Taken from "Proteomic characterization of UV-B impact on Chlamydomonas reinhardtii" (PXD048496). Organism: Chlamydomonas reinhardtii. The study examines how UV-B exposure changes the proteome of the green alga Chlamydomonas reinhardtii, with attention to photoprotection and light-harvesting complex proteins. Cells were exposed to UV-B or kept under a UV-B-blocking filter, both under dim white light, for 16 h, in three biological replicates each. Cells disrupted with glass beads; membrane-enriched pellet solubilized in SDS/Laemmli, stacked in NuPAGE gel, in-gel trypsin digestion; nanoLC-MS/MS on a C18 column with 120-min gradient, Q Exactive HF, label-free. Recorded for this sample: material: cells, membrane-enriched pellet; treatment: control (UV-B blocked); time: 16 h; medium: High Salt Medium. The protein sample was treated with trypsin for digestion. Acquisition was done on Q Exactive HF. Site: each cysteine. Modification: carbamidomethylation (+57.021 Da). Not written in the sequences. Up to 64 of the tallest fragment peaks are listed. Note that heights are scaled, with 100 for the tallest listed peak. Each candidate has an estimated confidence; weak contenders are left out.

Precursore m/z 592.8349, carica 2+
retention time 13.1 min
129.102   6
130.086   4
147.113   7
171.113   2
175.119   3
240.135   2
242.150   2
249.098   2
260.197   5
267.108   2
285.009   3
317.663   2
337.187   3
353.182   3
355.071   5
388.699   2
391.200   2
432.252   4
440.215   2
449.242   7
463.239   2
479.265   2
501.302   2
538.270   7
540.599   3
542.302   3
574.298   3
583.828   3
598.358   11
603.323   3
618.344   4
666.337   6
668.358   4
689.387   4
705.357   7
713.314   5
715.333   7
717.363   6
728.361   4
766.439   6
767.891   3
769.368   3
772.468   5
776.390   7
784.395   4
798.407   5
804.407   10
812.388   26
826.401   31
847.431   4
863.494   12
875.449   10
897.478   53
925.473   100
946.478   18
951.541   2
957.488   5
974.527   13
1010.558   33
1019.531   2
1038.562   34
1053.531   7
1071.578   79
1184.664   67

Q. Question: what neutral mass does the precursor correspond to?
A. The expression (m/z − 1.00728) × 2 evaluates to 1183.655 Da.

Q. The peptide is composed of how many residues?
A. The peptide is 11 residues long.

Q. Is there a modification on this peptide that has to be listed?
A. Negative.

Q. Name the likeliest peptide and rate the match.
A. LPSDREAGVLK
Match confidence: confident

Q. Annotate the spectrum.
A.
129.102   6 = y1-H2O
130.086   4 = y1-NH3
147.113   7 = y1
171.113   2 = ?
175.119   3 = ?
240.135   2 = ?
242.150   2 = ?
249.098   2 = ?
260.197   5 = y2
267.108   2 = ?
285.009   3 = ?
317.663   2 = ?
337.187   3 = ?
353.182   3 = ?
355.071   5 = ?
388.699   2 = ?
391.200   2 = ?
432.252   4 = ?
440.215   2 = ?
449.242   7 = ?
463.239   2 = b9++
479.265   2 = ?
501.302   2 = ?
538.270   7 = ?
540.599   3 = ?
542.302   3 = ?
574.298   3 = ?
583.828   3 = precursor-H2O++
598.358   11 = y6-H2O
603.323   3 = ?
618.344   4 = ?
666.337   6 = ?
668.358   4 = ?
689.387   4 = ?
705.357   7 = ?
713.314   5 = ?
715.333   7 = ?
717.363   6 = ?
728.361   4 = ?
766.439   6 = ?
767.891   3 = ?
769.368   3 = ?
772.468   5 = y7
776.390   7 = ?
784.395   4 = ?
798.407   5 = a8
804.407   10 = ?
812.388   26 = ?
826.401   31 = b8
847.431   4 = ?
863.494   12 = ?
875.449   10 = ?
897.478   53 = a9
925.473   100 = b9
946.478   18 = ?
951.541   2 = ?
957.488   5 = ?
974.527   13 = y9
1010.558   33 = a10
1019.531   2 = ?
1038.562   34 = b10
1053.531   7 = ?
1071.578   79 = y10
1184.664   67 = precursor

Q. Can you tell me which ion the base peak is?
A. The ion at m/z 925.473 is b9, corresponding to the first 9 residues (LPSDREAGV), charge 1+.

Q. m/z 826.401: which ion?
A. The ion b8 accounts for m/z 826.401: the first 8 residues (LPSDREAG), charge 1+.

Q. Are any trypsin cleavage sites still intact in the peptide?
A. Uncut after R5; total 1.